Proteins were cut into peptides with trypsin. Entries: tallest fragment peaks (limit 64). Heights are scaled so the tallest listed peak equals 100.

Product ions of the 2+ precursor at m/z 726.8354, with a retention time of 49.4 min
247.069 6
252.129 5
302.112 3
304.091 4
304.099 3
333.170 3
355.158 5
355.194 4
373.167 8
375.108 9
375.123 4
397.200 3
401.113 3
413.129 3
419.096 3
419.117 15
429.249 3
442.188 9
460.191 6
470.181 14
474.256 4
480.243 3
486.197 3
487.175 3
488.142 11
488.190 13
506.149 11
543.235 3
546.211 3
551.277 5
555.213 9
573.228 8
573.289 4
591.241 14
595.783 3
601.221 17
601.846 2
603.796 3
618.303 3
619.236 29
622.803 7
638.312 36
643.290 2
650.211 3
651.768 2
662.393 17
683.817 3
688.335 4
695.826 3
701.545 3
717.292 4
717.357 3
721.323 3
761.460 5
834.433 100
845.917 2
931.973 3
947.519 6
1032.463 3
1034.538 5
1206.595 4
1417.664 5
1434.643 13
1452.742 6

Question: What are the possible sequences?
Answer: MDGDSLPVSAFADK
ID confidence: 0.99

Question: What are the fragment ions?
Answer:
247.069 → b2
304.099 → b3
333.170 → y3
355.194 → int. PVSA
373.167 → int. GDSL
401.113 → b4-H2O
419.117 → b4
474.256 → y9++
480.243 → y4
488.142 → b5-H2O
506.149 → b5
551.277 → y5
591.241 → a6
601.221 → b6-H2O
603.796 → y12++
619.236 → b6
638.312 → y6
834.433 → y8
947.519 → y9
1034.538 → y10
1206.595 → y12

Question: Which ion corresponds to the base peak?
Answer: m/z 834.433, ion y8, the last 8 residues (PVSAFADK), charge 1+.